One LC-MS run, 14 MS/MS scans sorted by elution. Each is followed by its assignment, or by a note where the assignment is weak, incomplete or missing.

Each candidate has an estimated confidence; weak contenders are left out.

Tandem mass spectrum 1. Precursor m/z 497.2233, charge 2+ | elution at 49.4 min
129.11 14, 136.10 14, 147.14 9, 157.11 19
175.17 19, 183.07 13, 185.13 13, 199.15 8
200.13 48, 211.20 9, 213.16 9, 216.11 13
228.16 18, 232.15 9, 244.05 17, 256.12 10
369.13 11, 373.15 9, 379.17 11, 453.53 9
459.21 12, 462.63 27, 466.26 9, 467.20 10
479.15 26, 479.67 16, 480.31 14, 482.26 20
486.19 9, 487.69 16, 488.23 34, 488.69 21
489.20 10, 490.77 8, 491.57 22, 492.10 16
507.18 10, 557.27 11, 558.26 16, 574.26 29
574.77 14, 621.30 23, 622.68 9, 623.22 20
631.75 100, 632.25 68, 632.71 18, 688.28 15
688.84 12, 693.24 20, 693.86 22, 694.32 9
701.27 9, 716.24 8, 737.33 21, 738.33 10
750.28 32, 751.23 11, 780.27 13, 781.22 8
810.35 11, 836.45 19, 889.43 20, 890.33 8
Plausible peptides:
- NEENGAFGR: 85%
Chemical formula: C40H60N14O16
Matched intensity: 19%
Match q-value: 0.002
Ion assignments:
| m/z | ion |
|---|---|
| 157.11 | y1-H2O |
| 175.17 | y1 |
| 216.11 | a2 |
| 232.15 | y2 |
| 244.05 | b2 |
| 373.15 | b3 |
| 379.17 | y3 |
| 488.23 | prec-H2O(2+) |
| 507.18 | y5 |
| 621.30 | y6 |
| 750.28 | y7 |
| 751.23 | y7 isotope |

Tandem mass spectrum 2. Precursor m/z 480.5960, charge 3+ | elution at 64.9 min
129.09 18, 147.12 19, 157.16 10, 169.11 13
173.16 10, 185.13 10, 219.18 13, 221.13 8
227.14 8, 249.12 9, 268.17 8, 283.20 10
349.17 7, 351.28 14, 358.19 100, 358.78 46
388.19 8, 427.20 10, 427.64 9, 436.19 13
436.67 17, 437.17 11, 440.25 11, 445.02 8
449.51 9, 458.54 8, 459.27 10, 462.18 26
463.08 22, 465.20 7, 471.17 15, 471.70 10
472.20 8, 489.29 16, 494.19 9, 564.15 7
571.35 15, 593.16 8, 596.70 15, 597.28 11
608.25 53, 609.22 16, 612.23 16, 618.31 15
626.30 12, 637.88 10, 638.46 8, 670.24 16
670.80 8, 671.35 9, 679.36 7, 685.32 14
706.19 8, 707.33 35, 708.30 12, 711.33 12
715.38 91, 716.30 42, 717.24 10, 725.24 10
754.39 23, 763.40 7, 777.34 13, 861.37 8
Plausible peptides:
- EAEKPAVPETAGIK: 95%
Chemical formula: C63H106N16O22
Matched intensity: 46%
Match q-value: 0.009
Ion assignments:
| m/z | ion |
|---|---|
| 129.09 | y1-H2O |
| 147.12 | y1 |
| 173.16 | a2 |
| 349.17 | y7-H2O(2+) |
| 358.19 | y7(2+) |
| 388.19 | y4 |
| 440.25 | b4-H2O |
| 489.29 | y5 |
| 608.25 | b6-H2O |
| 609.22 | b6-H2O isotope |
| 618.31 | y6 |
| 626.30 | b6 |
| 707.33 | b7-H2O |
| 708.30 | b7-H2O isotope |
| 715.38 | y7 |
| 716.30 | y7 isotope |
| 725.24 | b7 |

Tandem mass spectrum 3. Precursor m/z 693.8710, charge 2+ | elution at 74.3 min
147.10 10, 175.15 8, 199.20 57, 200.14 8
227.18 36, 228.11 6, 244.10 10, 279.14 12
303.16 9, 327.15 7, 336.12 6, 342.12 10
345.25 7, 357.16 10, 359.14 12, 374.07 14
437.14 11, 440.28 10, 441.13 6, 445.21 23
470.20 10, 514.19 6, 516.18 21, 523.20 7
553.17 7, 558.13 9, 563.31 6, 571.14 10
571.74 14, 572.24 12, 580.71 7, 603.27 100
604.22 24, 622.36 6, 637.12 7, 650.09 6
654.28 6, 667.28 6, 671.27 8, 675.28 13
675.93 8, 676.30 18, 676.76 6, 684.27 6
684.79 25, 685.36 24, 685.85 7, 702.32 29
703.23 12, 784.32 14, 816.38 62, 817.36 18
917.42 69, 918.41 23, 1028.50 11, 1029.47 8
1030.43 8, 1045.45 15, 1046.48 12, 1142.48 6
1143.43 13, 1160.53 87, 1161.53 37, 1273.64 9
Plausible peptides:
- NGNATLLRTDSPK: 45%
Ion assignments:
| m/z | ion |
|---|---|
| 147.10 | y1 |
| 227.18 | y2-NH3 |
| 244.10 | y2 |
| 357.16 | b4 |
| 440.28 | b5-H2O |
| 516.18 | y9(2+) |
| 637.12 | y12(2+) |
| 667.28 | b7-NH3 |
| 684.27 | b7 |
| 816.38 | y7 |
| 817.36 | y7 isotope |

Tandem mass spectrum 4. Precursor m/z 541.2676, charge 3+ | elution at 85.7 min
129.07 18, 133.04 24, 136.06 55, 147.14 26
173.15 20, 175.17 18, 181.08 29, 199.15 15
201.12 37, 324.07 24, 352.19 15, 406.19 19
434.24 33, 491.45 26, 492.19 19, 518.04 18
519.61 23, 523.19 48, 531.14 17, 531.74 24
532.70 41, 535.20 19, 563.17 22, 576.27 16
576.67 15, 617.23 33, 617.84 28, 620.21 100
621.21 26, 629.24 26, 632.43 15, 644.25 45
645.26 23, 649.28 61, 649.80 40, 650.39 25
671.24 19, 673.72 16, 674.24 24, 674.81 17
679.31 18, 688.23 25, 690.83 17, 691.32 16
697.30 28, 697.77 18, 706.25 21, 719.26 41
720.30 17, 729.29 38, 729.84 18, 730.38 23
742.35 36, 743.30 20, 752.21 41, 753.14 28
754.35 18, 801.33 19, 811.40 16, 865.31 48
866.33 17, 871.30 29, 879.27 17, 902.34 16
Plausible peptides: unassigned

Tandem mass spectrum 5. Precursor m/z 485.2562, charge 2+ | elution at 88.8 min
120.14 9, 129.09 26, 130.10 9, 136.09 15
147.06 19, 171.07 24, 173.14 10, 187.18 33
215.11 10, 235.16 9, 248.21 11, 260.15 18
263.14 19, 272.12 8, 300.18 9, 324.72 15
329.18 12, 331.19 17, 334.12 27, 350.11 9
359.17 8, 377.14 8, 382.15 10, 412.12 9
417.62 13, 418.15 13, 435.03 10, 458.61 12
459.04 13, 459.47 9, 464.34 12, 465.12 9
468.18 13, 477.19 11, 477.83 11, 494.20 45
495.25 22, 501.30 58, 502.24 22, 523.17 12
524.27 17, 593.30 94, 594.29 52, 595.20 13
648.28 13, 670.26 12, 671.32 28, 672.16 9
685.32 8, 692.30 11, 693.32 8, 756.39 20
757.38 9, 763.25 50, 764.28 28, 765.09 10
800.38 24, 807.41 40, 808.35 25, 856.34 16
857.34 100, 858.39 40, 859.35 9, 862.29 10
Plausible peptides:
- LGEFFQTK: 90%
Chemical formula: C46H68N10O13
Matched intensity: 12%
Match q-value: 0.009
Ion assignments:
| m/z | ion |
|---|---|
| 120.14 | imm F |
| 129.09 | y1-H2O |
| 147.06 | y1 |
| 171.07 | b2 |
| 248.21 | y2 |
| 272.12 | a3 |
| 300.18 | b3 |
| 359.17 | y3-NH3 |
| 523.17 | y4 |
| 670.26 | y5 |
| 856.34 | y7 |

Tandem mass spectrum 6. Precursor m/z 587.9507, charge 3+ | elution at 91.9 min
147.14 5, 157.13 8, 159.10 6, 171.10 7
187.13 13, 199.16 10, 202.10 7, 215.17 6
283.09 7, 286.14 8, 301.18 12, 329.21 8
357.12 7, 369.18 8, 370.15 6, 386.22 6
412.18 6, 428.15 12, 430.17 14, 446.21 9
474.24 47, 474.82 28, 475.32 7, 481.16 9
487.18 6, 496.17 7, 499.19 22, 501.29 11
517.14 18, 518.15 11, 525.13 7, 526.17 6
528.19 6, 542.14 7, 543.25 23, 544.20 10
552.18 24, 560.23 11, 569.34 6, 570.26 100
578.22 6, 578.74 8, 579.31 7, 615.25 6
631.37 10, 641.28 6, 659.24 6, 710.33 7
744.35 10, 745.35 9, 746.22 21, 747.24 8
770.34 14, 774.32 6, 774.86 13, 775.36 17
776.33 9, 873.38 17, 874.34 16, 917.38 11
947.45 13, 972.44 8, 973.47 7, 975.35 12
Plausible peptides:
- KNEGVIEFVSYSDM(ox)K: 90%
Chemical formula: C77H120N18O27S
Matched intensity: 17%
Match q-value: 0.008
Ion assignments:
| m/z | ion |
|---|---|
| 147.14 | y1 |
| 412.18 | b4-NH3 |
| 496.17 | y4 |
| 528.19 | b5 |
| 543.25 | b10-H2O(2+) |
| 552.18 | b10(2+) or y9-H2O(2+) |
| 659.24 | y5 |
| 746.22 | y6 |
| 747.24 | y6 isotope |
| 770.34 | b7 |
| 917.38 | b8 |

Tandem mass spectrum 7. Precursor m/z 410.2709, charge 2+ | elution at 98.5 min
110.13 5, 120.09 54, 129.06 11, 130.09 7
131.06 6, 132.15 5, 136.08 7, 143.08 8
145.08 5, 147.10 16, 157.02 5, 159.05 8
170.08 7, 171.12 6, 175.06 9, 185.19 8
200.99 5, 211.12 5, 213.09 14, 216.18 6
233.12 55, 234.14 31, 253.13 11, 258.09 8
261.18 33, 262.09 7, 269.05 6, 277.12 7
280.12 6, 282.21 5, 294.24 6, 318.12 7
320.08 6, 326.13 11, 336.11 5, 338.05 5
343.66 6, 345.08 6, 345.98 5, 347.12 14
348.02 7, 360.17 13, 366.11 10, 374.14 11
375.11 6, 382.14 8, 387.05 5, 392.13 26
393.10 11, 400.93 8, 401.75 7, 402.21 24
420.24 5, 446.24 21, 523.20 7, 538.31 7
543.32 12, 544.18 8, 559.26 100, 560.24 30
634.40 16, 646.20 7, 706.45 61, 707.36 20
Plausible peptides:
- IFLVISK: 95%
Chemical formula: C41H70N8O9
Matched intensity: 54%
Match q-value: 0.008
Ion assignments:
| m/z | ion |
|---|---|
| 120.09 | imm F |
| 129.06 | y1-H2O |
| 147.10 | y1 |
| 216.18 | y2-H2O |
| 233.12 | a2 |
| 234.14 | y2 |
| 261.18 | b2 |
| 347.12 | y3 |
| 374.14 | b3 |
| 446.24 | y4 |
| 559.26 | y5 |
| 560.24 | y5 isotope |
| 706.45 | y6 |
| 707.36 | y6 isotope |

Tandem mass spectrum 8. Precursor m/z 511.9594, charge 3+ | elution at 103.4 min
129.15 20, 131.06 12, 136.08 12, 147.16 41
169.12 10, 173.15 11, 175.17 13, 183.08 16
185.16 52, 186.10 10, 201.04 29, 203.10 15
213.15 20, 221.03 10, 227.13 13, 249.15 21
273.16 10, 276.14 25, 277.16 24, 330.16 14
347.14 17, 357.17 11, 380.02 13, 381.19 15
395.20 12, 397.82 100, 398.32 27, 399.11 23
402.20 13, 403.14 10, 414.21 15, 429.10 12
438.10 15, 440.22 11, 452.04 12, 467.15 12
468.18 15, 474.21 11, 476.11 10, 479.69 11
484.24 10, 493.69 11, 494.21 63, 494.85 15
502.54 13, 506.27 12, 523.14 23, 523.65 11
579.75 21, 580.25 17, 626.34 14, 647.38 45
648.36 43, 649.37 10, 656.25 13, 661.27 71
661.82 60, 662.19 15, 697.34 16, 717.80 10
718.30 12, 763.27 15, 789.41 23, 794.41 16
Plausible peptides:
- VLYLLELESGNKR: 80%
Ion assignments:
| m/z | ion |
|---|---|
| 136.08 | imm Y |
| 175.17 | y1 |
| 185.16 | a2 |
| 213.15 | b2 |
| 402.20 | y7(2+) |
| 474.21 | y4 |
| 506.27 | prec-H2O(3+) |
| 579.75 | y10(2+) |
| 661.27 | y11(2+) |
| 717.80 | y12(2+) |

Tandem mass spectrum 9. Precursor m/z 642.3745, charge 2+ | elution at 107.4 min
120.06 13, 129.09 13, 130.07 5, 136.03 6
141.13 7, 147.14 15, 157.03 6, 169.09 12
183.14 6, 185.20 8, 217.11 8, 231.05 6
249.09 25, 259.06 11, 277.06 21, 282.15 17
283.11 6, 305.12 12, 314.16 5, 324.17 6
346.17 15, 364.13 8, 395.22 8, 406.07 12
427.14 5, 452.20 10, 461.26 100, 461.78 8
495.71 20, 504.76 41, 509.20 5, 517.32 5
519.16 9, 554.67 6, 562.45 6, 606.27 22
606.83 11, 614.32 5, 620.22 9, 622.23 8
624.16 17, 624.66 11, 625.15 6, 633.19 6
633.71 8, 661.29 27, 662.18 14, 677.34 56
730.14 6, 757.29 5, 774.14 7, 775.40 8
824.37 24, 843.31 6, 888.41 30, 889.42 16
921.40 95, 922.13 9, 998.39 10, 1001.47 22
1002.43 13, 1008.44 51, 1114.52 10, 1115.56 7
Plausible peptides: none found

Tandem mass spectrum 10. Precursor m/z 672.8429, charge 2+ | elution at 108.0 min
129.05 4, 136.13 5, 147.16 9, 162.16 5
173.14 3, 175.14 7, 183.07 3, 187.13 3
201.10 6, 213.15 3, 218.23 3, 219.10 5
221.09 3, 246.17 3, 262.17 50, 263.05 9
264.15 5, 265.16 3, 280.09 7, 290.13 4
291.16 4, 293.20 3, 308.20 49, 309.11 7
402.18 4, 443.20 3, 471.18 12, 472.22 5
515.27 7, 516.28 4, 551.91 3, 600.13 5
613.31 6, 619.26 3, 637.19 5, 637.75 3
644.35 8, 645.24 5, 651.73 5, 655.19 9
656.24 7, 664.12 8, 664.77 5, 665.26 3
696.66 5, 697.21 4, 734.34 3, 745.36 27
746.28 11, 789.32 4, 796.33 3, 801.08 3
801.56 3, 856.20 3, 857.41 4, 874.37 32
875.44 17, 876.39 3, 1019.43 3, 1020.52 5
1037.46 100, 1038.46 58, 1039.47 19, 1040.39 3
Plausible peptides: unassigned

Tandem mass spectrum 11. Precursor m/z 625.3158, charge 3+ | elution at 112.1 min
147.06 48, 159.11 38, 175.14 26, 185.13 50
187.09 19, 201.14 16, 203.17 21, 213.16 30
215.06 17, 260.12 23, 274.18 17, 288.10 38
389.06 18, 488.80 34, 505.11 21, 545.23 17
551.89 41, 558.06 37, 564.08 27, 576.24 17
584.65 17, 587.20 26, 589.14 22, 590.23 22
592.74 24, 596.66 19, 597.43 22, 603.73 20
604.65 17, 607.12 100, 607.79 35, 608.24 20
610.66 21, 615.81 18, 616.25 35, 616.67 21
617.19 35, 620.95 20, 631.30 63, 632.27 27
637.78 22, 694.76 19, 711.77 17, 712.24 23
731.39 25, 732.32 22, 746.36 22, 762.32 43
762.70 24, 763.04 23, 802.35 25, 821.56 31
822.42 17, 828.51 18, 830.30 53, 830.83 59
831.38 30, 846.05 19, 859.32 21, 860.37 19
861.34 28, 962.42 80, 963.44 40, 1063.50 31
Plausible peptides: no reliable match

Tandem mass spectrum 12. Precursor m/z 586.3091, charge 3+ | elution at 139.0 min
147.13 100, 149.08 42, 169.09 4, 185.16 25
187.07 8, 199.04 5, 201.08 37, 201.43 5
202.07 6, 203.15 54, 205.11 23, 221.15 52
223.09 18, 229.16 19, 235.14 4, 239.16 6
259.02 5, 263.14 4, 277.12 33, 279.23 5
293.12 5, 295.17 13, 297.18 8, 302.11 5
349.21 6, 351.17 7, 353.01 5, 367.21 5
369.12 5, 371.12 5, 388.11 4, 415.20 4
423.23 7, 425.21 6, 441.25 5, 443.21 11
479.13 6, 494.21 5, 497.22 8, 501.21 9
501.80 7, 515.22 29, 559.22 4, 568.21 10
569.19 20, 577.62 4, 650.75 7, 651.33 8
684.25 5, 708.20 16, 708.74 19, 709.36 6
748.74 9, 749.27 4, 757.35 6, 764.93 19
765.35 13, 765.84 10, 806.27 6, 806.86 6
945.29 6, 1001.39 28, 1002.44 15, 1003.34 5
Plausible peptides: no confident match

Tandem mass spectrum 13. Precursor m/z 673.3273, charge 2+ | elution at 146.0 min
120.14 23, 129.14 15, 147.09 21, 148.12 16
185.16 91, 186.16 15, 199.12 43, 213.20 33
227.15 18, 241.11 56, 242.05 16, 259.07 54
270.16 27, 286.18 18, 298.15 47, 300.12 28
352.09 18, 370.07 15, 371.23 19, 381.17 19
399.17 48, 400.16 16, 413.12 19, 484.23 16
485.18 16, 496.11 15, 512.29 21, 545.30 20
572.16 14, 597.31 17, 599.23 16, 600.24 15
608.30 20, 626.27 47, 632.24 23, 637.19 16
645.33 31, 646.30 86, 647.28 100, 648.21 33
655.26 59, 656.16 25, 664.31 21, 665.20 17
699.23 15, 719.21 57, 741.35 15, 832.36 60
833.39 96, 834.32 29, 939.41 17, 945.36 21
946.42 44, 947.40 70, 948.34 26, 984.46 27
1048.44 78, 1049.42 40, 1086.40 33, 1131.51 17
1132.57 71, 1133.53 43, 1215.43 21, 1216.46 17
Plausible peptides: no confident match

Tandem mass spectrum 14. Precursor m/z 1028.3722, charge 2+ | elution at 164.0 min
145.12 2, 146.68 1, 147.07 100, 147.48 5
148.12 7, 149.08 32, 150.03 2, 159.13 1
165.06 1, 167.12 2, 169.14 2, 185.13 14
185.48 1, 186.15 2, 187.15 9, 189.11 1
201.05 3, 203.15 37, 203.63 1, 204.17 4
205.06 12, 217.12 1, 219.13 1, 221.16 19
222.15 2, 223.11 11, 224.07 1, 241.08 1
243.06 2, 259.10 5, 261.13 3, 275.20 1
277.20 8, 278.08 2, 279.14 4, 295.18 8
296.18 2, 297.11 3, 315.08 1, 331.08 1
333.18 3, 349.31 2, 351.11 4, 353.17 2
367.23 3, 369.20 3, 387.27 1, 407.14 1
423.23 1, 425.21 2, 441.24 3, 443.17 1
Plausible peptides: no reliable match

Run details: Taxonomy: Mus musculus. Proteins were cut into peptides with trypsin. Note that the data were acquired on Orbitrap Fusion Lumos with HCD fragmentation. Fragment m/z values are accurate only to about 0.5.